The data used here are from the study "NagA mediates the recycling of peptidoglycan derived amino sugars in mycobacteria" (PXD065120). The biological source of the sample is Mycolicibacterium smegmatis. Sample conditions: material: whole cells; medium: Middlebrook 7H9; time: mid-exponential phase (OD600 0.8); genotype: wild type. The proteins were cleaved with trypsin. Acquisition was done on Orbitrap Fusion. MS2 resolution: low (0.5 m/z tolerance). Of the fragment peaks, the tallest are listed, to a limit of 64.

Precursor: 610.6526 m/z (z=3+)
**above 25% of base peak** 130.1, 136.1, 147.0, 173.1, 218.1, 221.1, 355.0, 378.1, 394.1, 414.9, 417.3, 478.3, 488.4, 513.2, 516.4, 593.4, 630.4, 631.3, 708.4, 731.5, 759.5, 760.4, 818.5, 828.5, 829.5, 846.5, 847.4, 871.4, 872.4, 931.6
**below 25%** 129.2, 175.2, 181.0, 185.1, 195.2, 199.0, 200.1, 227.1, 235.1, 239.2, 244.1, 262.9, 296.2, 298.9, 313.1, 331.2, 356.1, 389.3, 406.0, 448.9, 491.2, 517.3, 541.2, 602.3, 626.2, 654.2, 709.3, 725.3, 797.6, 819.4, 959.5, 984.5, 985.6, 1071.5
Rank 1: RFIVNESIYDDFLAK [near certain, 99%]
Formula: C85H128N20O25
Monoisotopic mass: 1828.9359 Da
Precursor mass error: +0.0 ppm
Matched intensity: 60%
Neutral mass: 1828.936 Da
Order not shown by the fragments: R1-I3
Peak assignments: a(1) or y(1)-H2O = 129.2, Y immonium = 136.1, y(1) = 147.0, y(2) = 218.1, y(3) = 331.2, a(3) = 389.3, b(7)-H2O²⁺ = 414.9, b(3) = 417.3, y(4) = 478.3, b(4) = 516.4, b(4)+i = 517.3, y(5) = 593.4, b(5) = 630.4, b(5)+i = 631.3, y(6) = 708.4, y(6)+i = 709.3, a(6) = 731.5, b(6) = 759.5, b(6)+i = 760.4, b(7)-H2O or y(14)-H2O²⁺ = 828.5, b(7) = 846.5, b(7)+i = 847.4, y(7) = 871.4, y(7)+i = 872.4, b(8) = 959.5, y(8) = 984.5, y(8)+i = 985.6, y(9) = 1071.5